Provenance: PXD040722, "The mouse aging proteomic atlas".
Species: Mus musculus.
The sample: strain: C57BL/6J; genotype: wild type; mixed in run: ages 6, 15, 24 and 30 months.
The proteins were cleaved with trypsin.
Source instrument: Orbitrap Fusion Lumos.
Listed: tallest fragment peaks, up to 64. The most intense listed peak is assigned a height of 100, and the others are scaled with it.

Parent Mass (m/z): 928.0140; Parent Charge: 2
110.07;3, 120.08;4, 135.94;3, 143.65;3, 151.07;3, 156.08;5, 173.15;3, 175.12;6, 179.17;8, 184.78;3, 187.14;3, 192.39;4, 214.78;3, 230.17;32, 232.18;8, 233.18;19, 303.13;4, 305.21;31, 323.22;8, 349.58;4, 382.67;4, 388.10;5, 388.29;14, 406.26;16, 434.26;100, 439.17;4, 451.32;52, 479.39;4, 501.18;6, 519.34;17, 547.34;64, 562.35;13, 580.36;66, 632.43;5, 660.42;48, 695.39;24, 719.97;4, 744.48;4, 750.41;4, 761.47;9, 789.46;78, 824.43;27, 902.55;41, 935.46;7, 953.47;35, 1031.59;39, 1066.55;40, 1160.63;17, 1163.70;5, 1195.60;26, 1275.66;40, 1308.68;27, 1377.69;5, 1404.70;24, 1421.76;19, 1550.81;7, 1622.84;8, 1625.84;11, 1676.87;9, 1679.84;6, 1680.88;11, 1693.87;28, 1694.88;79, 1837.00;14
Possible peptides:
- [TMTpro]-EILELEEDEK[TMTpro] (confidence 0.99)
Modifications: a TMTpro tag on the N-terminus and a TMTpro tag on K10
Backbone bonds with an ion: 9 of 9
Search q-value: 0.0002
Source protein: Protein prune homolog 2 (Prune2, Q52KR3)
Protein's organism: Mus musculus
Observed mass: 1854.013 Da
Marked peaks:
110.07;3 [unassigned], 120.08;4 [unassigned], 135.94;3 [unassigned], 143.65;3 [unassigned], 151.07;3 [unassigned], 156.08;5 [unassigned], 173.15;3 [unassigned], 175.12;6 [unassigned], 179.17;8 [unassigned], 184.78;3 [unassigned], 187.14;3 [unassigned], 192.39;4 [unassigned], 214.78;3 [unassigned], 230.17;32 [unassigned], 232.18;8 [unassigned], 233.18;19 [unassigned], 303.13;4 [unassigned], 305.21;31 [tag ion], 323.22;8 [unassigned], 349.58;4 [unassigned], 382.67;4 [unassigned], 388.10;5 [unassigned], 388.29;14 [unassigned], 406.26;16 [a1], 434.26;100 [b1], 439.17;4 [unassigned], 451.32;52 [y1], 479.39;4 [unassigned], 501.18;6 [unassigned], 519.34;17 [a2], 547.34;64 [b2], 562.35;13 [y2-H2O], 580.36;66 [y2], 632.43;5 [a3], 660.42;48 [b3], 695.39;24 [y3], 719.97;4 [unassigned], 744.48;4 [unassigned], 750.41;4 [unassigned], 761.47;9 [a4], 789.46;78 [b4], 824.43;27 [y4], 902.55;41 [b5], 935.46;7 [y5-H2O], 953.47;35 [y5], 1031.59;39 [b6], 1066.55;40 [y6], 1160.63;17 [b7], 1163.70;5 [unassigned], 1195.60;26 [y7], 1275.66;40 [b8], 1308.68;27 [y8], 1377.69;5 [unassigned], 1404.70;24 [b9], 1421.76;19 [y9], 1550.81;7 [unassigned], 1622.84;8 [unassigned], 1625.84;11 [unassigned], 1676.87;9 [unassigned], 1679.84;6 [unassigned], 1680.88;11 [unassigned], 1693.87;28 [unassigned], 1694.88;79 [unassigned], 1837.00;14 [unassigned]